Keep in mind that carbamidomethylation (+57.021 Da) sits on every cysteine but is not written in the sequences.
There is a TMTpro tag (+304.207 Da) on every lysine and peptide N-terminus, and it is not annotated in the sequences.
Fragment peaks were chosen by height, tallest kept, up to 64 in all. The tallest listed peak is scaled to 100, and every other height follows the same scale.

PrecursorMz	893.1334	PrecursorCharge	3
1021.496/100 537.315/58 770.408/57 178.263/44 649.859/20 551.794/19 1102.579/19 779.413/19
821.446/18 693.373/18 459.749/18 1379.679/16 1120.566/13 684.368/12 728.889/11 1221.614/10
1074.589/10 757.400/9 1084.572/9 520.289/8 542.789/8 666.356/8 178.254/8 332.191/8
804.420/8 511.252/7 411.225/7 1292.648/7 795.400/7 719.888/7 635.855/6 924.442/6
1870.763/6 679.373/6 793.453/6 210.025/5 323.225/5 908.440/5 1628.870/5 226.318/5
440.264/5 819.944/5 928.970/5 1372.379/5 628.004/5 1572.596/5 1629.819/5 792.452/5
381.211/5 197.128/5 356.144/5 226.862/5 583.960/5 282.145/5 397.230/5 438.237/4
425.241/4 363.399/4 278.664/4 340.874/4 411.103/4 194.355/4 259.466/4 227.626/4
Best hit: RSDSAPPSPVSATVPEEEPPAPR
ID confidence: secure, 99%
Runners-up: none
Molecular formula: C109[13C]7H186N30[15N]2O40
Precursor error: +3.9 ppm
Matched intensity: 75%
Cleavages seen: 14 of 22
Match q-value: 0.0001
Protein match: Junctophilin-2 (Jph2, Q9ET78)
Residues: 590-612
Species: Mus musculus
Order not fixed by the main ion series: R1-D3, S4-A5, P7-S8, P9-V10, P20-R23
Fragment matches:
internal-PV 197.13
internal-PPS 282.15
b3++ 332.19
internal-PEE 356.14
internal-PSPV 381.21
b5++ 411.23
y4 440.26
b6++ 459.75
y9++ 511.25
y5-NH3 520.29
y5 537.32
b8-H2O++ 542.79
b8++ 551.79
b10++ 649.86
y6 666.36
b11-H2O++ 684.37
b11++ 693.37
b12-H2O++ 719.89
b12++ 728.89
b13-H2O++ 770.41
b13++ 779.41
a5 793.45
y7 795.40
b5-NH3 804.42
b14-H2O++ 819.94
b5 821.45
y8 924.44
y18++ 928.97
y9 1021.50
a8 1074.59
b8-H2O 1084.57
b8 1102.58
y10 1120.57
y11 1221.61
y12 1292.65
y13 1379.68

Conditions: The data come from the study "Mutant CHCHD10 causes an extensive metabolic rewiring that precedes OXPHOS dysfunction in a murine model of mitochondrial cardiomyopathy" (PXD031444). Material from Mus musculus was analysed. Sample details: material: heart. The enzyme used for digestion was trypsin. MS2 spectra: HCD, acquired on Orbitrap Fusion Lumos.